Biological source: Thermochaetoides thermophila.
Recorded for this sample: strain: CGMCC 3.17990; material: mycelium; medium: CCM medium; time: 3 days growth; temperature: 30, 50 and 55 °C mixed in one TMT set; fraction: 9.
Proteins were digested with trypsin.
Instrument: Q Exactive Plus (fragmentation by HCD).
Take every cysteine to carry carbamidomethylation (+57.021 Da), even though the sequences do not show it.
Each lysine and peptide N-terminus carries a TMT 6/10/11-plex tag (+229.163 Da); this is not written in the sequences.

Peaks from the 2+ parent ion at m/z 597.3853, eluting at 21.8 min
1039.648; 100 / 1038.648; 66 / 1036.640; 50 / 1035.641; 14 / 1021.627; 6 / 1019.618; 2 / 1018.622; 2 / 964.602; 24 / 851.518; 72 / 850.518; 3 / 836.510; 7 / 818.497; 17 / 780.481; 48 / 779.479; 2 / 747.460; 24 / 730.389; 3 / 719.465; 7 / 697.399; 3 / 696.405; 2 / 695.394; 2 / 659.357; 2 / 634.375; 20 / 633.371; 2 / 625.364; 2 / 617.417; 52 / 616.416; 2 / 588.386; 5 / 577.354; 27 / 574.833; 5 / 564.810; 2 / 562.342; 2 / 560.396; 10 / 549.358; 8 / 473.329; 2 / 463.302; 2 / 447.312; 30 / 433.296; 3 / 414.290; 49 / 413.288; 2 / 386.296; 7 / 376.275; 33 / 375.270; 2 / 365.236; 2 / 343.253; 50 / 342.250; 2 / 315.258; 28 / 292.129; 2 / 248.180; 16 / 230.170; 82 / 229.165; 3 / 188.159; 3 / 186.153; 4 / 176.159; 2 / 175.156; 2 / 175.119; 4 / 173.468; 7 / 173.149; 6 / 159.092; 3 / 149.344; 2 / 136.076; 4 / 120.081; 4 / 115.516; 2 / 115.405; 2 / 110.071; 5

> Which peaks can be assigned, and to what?
376.275 = y1 +K; 447.312 = y2 +A; 560.396 = y3 +L; 617.417 = y4 +G; 780.481 = y5 +Y; 851.518 = y6 +A; 343.253 = b1 +L; 414.290 = b2 +A; 577.354 = b3 +Y; 634.375 = b4 +G; 747.460 = b5 +L; 818.497 = b6 +A; 315.258 = a1; 386.296 = a2; 549.358 = a3; 719.465 = a5; 588.386 = precursor-H2O++; 292.129 = int AYG; 136.076 = Imm-Y; 230.170 = intact tag

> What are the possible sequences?
1. LAYGLAK: very strong, 99%

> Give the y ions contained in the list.
y1, y2, y3, y4, y5 and y6.